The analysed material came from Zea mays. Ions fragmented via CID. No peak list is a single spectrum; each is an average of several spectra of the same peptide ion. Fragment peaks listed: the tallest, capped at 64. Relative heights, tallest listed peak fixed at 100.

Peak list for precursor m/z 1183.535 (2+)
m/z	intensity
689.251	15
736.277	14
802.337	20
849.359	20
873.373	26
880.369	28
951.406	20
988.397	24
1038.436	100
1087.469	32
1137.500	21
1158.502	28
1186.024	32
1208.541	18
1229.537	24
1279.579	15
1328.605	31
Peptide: EVEDSELADVAAVSAGNNYEIGN (good, 90%)
PTMs: none
Chemical formula: C98H152N26O42
Intensity explained: 86%
Residues whose order the peaks leave open: E1-E6, G16-N23
Fragment ions: [(880.369, "y(8)"), (951.406, "y(9)"), (1038.436, "y(10)"), (1137.500, "y(11)"), (1208.541, "y(12)"), (1279.579, "y(13)"), (689.251, "b(6)"), (802.337, "b(7)"), (873.373, "b(8)"), (988.397, "b(9)"), (1087.469, "b(10)"), (1158.502, "b(11)"), (1229.537, "b(12)"), (1328.605, "b(13)")]